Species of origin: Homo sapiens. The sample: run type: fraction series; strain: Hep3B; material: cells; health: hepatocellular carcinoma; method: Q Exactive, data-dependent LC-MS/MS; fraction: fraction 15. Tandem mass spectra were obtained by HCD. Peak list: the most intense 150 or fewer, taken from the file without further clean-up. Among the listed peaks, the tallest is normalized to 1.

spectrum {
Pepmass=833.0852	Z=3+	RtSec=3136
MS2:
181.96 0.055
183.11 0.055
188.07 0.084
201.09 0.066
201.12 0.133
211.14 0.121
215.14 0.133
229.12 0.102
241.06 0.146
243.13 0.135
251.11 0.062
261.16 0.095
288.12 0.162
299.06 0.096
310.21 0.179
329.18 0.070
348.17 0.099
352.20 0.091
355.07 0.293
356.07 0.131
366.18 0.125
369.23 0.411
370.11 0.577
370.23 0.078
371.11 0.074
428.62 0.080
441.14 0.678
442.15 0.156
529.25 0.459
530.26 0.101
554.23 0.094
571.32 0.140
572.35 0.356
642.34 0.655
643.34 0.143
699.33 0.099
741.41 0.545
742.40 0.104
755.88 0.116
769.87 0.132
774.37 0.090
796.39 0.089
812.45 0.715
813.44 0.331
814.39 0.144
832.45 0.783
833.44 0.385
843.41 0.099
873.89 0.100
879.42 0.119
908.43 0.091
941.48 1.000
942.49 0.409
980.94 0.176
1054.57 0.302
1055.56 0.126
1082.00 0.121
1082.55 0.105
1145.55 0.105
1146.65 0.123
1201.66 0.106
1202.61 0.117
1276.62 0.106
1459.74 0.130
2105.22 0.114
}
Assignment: EVHTDTNKIEEFLEAVLC[+57.0215]PPR (prob. 99%)
Molecular formula: C109H173N29O36S | Precursor error: +0.8 ppm | Intensity explained: 50% | Cleavages seen: 11 of 20 | Species: Homo sapiens | Residues the ladder does not order: E1-V2, T4-I9, P19-R21
Assigned peaks:
941.48  y8
812.45  y7
642.34  y5
741.41  y6
529.25  y4
369.23  y3
942.49  y8 isotope
813.44  y7 isotope
1054.57  y9
643.34  y5 isotope
243.13  int(IE)
201.12  a2
215.14  int(IE-CO)
769.87  b13-H2O++
1459.74  y12
366.18  b3
1201.66  y10
229.12  b2
530.26  y4 isotope
348.17  b3-H2O
843.41  b14++
261.16  int(FL)
908.43  b8-NH3
352.20  y3-NH3
370.23  y3 isotope
201.09  int(EA)